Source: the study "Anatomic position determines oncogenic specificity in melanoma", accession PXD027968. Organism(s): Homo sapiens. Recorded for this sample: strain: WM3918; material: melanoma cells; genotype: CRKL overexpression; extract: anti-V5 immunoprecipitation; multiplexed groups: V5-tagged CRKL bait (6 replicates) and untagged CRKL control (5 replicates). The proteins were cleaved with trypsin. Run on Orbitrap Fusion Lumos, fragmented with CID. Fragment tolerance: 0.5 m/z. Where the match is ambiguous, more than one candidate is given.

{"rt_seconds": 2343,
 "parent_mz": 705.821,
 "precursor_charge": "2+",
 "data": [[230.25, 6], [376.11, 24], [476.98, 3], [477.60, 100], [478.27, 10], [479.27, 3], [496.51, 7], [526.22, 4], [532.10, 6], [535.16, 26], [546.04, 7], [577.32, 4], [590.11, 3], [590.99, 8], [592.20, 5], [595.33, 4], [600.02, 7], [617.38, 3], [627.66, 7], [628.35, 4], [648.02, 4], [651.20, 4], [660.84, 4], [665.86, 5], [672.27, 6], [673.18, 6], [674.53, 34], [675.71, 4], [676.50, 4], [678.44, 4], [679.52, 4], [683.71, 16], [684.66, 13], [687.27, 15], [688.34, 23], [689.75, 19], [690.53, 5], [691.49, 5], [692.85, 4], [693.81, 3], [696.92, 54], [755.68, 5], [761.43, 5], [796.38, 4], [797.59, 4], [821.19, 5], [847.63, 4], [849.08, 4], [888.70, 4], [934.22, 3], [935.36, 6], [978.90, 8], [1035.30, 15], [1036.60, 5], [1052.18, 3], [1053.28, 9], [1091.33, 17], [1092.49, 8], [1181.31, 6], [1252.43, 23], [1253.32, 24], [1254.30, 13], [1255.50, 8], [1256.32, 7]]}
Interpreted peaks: precursor-H2O++ (696.92); b4-H2O+ (688.34); b8+ (1091.33); y7-H2O+ (687.27); y10-H2O+ (1035.30); y10+ (1053.28); b8+ isotope (1092.49); b6+ (935.36); a4+ (678.44); y6+ (590.11)
Candidate sequences:
1. [TMT6plex]-QYANDNGVDGE | 0.98
Calculated monoisotopic mass: 1409.6262 Da; Matched intensity: 23%; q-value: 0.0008; From protein: Immunoglobulin G-binding protein G (spg, P06654); Location: 258-268; Precursor neutral mass: 1409.627 Da; Specificity: one end was not made by the enzyme; Order taken from the database: Y2-D5, G7-V8, D9-E11